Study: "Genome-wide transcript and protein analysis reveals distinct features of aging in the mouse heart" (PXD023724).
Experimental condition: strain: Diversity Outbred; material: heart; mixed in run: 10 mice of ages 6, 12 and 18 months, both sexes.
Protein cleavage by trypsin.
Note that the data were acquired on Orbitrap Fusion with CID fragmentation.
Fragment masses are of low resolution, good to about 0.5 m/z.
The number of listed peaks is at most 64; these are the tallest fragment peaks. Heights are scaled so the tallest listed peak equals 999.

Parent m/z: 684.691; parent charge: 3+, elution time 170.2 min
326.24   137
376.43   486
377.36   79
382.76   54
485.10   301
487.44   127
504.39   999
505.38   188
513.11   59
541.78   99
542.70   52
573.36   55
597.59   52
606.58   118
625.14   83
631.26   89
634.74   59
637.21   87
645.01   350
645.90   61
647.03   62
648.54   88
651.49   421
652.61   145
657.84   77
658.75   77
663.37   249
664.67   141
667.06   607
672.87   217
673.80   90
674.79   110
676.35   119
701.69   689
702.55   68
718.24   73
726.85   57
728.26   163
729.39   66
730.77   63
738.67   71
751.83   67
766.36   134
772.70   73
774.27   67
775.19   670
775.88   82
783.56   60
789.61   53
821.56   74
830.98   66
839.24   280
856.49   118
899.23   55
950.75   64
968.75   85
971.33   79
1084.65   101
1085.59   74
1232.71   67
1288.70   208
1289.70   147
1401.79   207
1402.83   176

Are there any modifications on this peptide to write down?
Yes, it carries carbamidomethylation on C2 and a TMT 6/10/11-plex tag on K14.

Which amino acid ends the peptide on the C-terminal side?
The residue is lysine (K).

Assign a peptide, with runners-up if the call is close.
YC(cam)YLQNEIFGLFQK(tmt) (confidence 90%)

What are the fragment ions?
y2 at 504.39, b11^2 at 701.69, b12^2 at 775.19, y1 at 376.43, y3 at 651.49, b10^2 at 645.01, y6^2 at 485.10, b13^2 at 839.24, y9^2 at 663.37, b10 at 1288.70, b11 at 1401.79, y2 M+1 at 505.38, b11 M+1 at 1402.83, b10 M+1 at 1289.70, y3 M+1 at 652.61, y3^2 at 326.24, y2-NH3 at 487.44, b8 at 1084.65, y7^2 at 541.78, y6 at 968.75, y1 M+1 at 377.36, y5 at 821.56, b8 M+1 at 1085.59, y6-H2O at 950.75, y11^2 at 783.56, y4^2 at 382.76

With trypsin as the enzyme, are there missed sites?
No missed sites.

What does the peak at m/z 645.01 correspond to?
The ion observed at m/z 645.01 is b10^2. It represents the first 10 residues (YCYLQNEIFG), charge 2+.